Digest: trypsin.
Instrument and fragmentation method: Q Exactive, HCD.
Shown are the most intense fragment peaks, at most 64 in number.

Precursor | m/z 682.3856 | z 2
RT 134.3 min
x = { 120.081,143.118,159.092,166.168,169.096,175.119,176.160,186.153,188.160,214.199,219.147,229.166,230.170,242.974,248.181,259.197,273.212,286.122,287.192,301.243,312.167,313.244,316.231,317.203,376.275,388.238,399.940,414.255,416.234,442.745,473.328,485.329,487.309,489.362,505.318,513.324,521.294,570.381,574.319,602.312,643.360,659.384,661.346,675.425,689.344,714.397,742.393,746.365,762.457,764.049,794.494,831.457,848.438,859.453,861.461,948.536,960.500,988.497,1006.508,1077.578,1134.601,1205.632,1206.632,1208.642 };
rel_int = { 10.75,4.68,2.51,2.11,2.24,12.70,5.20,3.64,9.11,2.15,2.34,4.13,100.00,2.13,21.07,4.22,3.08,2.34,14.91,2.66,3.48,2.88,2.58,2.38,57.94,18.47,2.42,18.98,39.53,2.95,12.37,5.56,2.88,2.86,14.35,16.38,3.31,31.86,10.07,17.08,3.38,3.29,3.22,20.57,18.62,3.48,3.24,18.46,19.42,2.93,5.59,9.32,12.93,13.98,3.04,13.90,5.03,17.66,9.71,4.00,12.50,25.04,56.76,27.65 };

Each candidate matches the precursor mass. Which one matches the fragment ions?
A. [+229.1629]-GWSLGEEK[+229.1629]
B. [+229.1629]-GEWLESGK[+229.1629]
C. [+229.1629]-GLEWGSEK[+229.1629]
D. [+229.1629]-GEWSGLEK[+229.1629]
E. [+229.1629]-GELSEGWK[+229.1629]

Choice D ([+229.1629]-GEWSGLEK[+229.1629]). How many b and y ions match? 6 for A, 8 for B, 6 for C, 13 for D and 6 for E.

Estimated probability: 99%
What each peak is:
376.275 y1+
505.318 y2+
675.425 y4+
762.457 y5+
948.536 y6+
1077.578 y7+
287.192 b1+
416.234 b2+
602.312 b3+
689.344 b4+
746.365 b5+
859.453 b6+
988.497 b7+
487.309 y2-H2O+
259.197 a1+
388.238 a2+
574.319 a3+
831.457 a6+
960.500 a7+
159.092 immonium W
230.170 whole tag